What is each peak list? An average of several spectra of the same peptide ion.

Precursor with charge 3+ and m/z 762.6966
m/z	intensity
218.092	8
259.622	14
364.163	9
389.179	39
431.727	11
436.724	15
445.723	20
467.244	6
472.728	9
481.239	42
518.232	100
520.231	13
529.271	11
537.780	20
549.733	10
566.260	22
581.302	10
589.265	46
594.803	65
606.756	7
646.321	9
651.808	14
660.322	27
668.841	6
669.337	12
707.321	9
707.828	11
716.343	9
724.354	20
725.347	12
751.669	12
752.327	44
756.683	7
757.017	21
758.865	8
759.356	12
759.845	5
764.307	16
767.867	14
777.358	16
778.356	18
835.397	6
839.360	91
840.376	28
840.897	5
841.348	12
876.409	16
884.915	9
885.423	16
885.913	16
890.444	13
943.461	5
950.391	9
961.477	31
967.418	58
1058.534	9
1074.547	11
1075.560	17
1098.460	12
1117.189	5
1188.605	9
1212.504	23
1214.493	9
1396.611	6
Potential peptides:
1. QSVHNPNIALNMQSYAPGGC(cam)K, firm, 99%
Elemental formula: C96H152N30O31S2; Intensity explained: 81%; Bonds covered: 12 of 20; Residues the ladder does not order: Q1-N5, P6-N7, P17-G18, G19-K21
Assignments: y5²⁺ = 259.62; y3 = 364.16; b7²⁺ = 389.18; b8-H2O²⁺ = 436.72; b8²⁺ = 445.72; b9-NH3²⁺ = 472.73; b9²⁺ = 481.24; y5 = 518.23; b10-NH3²⁺ = 529.27; b10²⁺ = 537.78; y10²⁺ = 549.73; b5 = 566.26; y6 = 589.27; b11²⁺ = 594.80; y11²⁺ = 606.76; b12-NH3²⁺ = 651.81; b12²⁺ = 660.32; b13²⁺ = 724.35; y7 = 752.33; p-H2O³⁺ = 756.68; p-NH3³⁺ = 757.02; b14-H2O²⁺ = 758.87; b7-H2O = 759.36; b14²⁺ = 767.87; b7 = 777.36; y8 = 839.36; b15-H2O²⁺ = 840.38; b15-NH3²⁺ = 840.90; b16-NH3²⁺ = 876.41; b16²⁺ = 884.92; b16²⁺ isotope = 885.42; b16²⁺ 2nd isotope = 885.91; b8 = 890.44; b9-H2O = 943.46; y9-NH3 = 950.39; b9 = 961.48; y9 = 967.42; b10 = 1074.55; y10 = 1098.46; b11 = 1188.61; y11 = 1212.50; y13 = 1396.61

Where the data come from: Sample species: Zea mays. Note that fragmentation was by CID.